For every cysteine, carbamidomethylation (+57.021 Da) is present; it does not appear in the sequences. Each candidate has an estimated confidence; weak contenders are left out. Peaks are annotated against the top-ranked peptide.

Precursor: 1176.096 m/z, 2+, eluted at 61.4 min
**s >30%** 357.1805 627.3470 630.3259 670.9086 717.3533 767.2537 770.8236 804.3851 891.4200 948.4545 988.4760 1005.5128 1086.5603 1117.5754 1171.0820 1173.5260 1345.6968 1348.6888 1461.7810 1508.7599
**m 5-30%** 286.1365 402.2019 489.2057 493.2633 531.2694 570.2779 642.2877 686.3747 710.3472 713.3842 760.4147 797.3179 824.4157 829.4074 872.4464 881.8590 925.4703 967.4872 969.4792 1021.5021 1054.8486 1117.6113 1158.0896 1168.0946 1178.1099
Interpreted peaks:
| m/z | ion |
|---|---|
| 891.4200 | y8 |
| 1345.6968 | y12 |
| 1508.7599 | y13 |
| 804.3851 | y7 |
| 627.3470 | b5 |
| 717.3533 | y6 |
| 1117.5754 | y10 |
| 630.3259 | y5 |
| 988.4760 | b8-H2O |
| 493.2633 | y4 |
| 969.4792 | b17-H2O++ |
Interpretation: LVDWLSEYDILLSSSHPTIY (very likely)
Elemental formula: C110H163N23O34
Explained intensity: 34%
Cleavages seen: 9 of 19
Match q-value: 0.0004
Neutral mass: 2350.177 Da
Order not shown by the fragments: L1-L5, S6-E7, D9-I10, P17-Y20

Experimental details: Sample origin: Arabidopsis thaliana. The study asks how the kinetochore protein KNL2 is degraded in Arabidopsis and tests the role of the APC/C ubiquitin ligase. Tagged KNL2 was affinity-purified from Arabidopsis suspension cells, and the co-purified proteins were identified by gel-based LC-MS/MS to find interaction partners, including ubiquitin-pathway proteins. The sample: extract: IgG bead affinity purification, in-gel tryptic digest. Proteolysis was carried out with trypsin. MS used: maXis.